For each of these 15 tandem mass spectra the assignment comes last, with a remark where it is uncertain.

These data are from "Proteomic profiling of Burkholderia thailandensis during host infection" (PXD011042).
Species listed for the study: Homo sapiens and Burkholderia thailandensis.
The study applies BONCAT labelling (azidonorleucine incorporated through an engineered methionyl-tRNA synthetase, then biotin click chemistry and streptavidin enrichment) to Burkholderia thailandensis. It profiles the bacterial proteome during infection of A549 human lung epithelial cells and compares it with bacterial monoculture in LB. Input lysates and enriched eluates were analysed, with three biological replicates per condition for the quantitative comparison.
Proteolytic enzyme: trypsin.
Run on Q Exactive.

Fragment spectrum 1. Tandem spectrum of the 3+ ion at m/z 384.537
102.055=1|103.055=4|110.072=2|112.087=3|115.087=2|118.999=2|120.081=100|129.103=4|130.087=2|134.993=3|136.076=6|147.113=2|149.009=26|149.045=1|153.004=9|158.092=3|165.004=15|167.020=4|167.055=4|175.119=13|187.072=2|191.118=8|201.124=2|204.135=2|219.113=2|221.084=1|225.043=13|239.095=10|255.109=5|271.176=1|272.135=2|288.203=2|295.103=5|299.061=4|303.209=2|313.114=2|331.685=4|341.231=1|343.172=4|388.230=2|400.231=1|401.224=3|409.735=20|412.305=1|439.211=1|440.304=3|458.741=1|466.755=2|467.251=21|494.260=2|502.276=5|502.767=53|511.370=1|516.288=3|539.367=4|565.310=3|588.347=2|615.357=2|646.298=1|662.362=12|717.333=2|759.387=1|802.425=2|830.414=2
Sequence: unidentified

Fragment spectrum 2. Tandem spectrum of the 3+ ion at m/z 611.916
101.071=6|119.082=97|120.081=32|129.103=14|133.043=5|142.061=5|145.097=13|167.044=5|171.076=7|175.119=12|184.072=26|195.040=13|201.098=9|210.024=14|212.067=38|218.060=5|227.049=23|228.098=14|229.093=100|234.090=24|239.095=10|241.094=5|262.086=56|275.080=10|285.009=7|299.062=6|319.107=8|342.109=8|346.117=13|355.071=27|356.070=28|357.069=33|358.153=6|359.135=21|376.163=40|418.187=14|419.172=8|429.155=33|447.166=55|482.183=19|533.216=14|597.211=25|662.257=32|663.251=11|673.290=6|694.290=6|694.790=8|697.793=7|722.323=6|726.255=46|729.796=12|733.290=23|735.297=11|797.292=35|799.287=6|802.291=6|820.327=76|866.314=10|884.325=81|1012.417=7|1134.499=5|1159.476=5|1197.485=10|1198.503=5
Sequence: not identified

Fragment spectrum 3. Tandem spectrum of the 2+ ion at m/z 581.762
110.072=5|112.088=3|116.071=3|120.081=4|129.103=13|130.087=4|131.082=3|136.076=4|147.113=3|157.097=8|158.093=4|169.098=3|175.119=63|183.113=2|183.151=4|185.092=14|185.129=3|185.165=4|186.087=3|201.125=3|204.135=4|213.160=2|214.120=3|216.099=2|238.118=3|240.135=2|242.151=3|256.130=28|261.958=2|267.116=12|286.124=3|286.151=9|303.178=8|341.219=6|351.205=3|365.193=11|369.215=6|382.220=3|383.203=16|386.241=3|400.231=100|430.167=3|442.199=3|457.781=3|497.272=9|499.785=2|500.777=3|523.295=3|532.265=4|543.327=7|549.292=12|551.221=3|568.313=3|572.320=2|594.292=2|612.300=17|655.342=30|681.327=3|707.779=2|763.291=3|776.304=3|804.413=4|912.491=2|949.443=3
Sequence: no peptide assigned

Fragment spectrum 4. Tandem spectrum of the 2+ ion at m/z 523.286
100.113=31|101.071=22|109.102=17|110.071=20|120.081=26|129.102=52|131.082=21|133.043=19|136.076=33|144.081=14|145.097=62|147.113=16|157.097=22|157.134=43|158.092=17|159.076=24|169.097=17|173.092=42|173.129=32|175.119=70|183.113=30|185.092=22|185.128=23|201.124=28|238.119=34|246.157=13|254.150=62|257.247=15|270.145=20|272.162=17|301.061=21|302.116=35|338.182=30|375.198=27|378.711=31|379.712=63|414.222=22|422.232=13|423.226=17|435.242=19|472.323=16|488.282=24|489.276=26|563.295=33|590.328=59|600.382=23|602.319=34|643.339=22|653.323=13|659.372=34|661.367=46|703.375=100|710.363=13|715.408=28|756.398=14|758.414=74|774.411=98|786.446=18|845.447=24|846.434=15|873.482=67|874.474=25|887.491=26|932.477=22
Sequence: no reliable match

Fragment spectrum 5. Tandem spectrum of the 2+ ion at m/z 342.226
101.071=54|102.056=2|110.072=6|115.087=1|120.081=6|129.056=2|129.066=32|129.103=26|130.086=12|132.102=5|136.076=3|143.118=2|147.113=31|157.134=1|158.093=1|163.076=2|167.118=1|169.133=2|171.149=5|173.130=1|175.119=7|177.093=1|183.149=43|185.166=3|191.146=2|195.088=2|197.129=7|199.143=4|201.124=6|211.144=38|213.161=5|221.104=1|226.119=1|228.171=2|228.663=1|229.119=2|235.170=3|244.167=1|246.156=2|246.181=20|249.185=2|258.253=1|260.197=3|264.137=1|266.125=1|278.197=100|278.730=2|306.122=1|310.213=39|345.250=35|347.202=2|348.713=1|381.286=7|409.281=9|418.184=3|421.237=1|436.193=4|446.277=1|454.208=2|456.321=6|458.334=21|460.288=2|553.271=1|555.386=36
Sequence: GAPIVVK
Chance of being right: 80%
Labelled peaks: 147.11 is y1 +K, 246.18 is y2 +V, 345.25 is y3 +V, 458.33 is y4 +I, 555.39 is y5 +P, 278.20 is y5 2+, 129.07 is b2 +GA, 226.12 is b3 +P, 129.10 is y1-H2O, 130.09 is y1-NH3, 228.17 is y2-H2O, 101.07 is a2, 171.15 is int VV-CO, 183.15 is int PI-CO, 185.17 is int IV-CO, 199.14 is int VV, 211.14 is int PI, 213.16 is int IV, 310.21 is int PIV, 409.28 is int PIVV

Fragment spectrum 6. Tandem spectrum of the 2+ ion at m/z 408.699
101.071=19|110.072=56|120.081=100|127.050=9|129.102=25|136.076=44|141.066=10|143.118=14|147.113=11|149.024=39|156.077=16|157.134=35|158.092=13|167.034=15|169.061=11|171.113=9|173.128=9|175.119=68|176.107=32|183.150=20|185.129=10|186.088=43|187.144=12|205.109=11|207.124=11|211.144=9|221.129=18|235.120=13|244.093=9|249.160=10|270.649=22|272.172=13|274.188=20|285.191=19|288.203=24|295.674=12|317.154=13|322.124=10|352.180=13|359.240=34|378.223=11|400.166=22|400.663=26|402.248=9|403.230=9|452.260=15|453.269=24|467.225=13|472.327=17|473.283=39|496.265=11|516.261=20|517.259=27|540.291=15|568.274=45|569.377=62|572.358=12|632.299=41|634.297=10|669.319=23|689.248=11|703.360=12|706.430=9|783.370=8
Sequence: unidentified

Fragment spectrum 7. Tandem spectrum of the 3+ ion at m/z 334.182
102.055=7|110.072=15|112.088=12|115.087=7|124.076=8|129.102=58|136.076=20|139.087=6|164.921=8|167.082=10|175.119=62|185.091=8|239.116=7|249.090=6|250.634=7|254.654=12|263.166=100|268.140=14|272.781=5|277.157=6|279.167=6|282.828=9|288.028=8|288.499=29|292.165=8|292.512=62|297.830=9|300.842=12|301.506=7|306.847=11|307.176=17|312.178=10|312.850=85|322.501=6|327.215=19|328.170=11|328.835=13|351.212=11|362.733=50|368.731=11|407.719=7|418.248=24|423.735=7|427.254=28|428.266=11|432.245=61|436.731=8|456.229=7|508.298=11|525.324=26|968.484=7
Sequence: M(+15.99)EAKPPRR
Chance of being right: 95%
Mods: oxidation on M1
Cleavages seen: 5 of 7
Source protein: Transcriptional reguator, TetR family (BTH_I1037, Q2SZQ8)
Residues: 1-8
Labelled peaks: 175.12 is y1 +R, 525.32 is y4 +PPR, 263.17 is y4 2+, 327.22 is y5 2+ +K, 362.73 is y6 2+ +A, 427.25 is y7 2+ +E, 508.30 is y4-NH3, 254.65 is y4-NH3 2+, 418.25 is y7-H2O 2+, 249.09 is a2, 312.85 is parent-CH4SO 3+, 351.21 is int PPR, 102.06 is immonium E, 112.09 is immonium R-NH3

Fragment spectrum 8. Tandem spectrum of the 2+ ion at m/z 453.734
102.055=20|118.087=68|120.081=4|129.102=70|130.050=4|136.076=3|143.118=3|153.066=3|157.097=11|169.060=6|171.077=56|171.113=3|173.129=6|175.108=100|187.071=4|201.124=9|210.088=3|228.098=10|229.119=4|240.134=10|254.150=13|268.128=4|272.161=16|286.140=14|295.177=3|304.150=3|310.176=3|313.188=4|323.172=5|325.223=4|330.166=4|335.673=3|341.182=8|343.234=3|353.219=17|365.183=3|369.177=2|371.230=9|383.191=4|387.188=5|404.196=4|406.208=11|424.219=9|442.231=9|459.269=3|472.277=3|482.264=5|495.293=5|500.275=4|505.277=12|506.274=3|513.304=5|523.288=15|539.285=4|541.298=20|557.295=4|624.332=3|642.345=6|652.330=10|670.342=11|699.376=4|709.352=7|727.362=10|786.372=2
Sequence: no confident match

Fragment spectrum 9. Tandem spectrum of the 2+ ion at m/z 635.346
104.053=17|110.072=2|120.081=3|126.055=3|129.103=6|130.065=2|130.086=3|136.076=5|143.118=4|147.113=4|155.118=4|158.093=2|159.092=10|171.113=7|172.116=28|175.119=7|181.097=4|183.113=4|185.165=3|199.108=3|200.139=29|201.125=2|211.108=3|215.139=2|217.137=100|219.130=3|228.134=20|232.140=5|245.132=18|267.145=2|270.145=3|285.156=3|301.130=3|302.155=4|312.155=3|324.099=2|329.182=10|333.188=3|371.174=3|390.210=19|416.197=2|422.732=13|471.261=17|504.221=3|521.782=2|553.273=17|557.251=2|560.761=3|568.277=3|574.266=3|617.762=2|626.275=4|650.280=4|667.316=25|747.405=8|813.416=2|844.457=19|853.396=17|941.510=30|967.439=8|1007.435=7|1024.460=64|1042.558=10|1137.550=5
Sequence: NITPPPFEQVK
Chance of being right: 85%
Mods: none
Cleavages seen: 5 of 10
Source protein: peptidylprolyl isomerase (C7S16_1033, A0AAW9CY68)
Residues: 223-233
Labelled peaks: 147.11 is y1 +K, 747.41 is y6, 844.46 is y7 +P, 422.73 is y7 2+, 941.51 is y8 +P, 471.26 is y8 2+, 1042.56 is y9 +T, 521.78 is y9 2+, 228.13 is b2 +NI, 329.18 is b3 +T, 129.10 is y1-H2O, 130.09 is y1-NH3, 211.11 is b2-NH3, 312.16 is b3-NH3, 200.14 is a2, 568.28 is int PPPFE, 120.08 is immonium F

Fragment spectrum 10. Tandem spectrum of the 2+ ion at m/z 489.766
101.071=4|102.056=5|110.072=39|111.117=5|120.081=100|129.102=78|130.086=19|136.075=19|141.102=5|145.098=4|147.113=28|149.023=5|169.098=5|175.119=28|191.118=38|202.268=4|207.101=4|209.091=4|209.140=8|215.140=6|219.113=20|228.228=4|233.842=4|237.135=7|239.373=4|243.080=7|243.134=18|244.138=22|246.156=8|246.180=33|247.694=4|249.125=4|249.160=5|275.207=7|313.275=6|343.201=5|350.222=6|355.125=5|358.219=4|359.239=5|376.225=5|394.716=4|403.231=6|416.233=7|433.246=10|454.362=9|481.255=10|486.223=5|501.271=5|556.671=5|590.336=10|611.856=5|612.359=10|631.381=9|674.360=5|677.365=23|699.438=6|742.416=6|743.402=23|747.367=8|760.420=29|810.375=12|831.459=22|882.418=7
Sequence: FAEENLKK
Chance of being right: 85%
Mods: none
Cleavages seen: 5 of 7
Source protein: Protein-L-isoaspartate O-methyltransferase (BTH_I1507, Q2SYE6)
Residues: 114-121
Labelled peaks: 147.11 is y1 +K, 275.21 is y2 +K, 631.38 is y5 +ENL, 760.42 is y6 +E, 831.46 is y7 +A, 416.23 is y7 2+, 219.11 is b2 +FA, 129.10 is y1-H2O, 130.09 is y1-NH3, 742.42 is y6-H2O, 191.12 is a2, 481.26 is parent-NH3 2+, 486.22 is int EENL, 102.06 is immonium E, 120.08 is immonium F

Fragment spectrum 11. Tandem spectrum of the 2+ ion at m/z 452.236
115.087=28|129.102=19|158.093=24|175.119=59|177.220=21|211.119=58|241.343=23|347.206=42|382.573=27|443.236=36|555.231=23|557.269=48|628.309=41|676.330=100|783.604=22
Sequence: ARAEEATR
Chance of being right: 80%
Labelled peaks: 175.12 is y1 +R, 347.21 is y3 +AT, 676.33 is y6 +AEE, 557.27 is b5, 628.31 is b6 +A, 158.09 is y1-NH3, 211.12 is b2-NH3, 443.24 is parent-H2O 2+

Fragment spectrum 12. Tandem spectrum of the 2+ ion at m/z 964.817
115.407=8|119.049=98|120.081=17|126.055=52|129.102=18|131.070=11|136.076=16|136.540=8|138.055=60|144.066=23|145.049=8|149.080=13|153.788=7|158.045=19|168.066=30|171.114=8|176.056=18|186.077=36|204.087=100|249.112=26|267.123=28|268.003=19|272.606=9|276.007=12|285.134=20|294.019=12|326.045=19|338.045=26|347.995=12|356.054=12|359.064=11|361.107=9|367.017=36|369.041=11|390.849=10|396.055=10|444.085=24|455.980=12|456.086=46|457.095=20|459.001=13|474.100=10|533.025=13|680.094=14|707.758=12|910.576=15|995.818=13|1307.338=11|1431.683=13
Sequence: no peptide assigned

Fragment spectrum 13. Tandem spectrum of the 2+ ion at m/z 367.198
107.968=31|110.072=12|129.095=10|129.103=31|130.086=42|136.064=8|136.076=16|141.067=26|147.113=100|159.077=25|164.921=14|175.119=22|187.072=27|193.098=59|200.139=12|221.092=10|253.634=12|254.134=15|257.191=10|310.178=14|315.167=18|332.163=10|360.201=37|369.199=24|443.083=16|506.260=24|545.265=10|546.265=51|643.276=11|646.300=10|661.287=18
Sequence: no peptide assigned

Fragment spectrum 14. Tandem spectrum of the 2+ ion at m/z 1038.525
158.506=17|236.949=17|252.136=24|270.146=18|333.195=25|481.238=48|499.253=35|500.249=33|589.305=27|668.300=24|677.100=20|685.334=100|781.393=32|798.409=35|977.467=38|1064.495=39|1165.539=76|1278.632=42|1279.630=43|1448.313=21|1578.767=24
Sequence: unknown

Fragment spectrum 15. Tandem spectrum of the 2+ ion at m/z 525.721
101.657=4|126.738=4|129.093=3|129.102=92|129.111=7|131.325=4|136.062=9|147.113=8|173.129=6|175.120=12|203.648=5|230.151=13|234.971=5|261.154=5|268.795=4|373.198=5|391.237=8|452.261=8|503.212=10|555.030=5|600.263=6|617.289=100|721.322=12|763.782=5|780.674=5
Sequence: no reliable match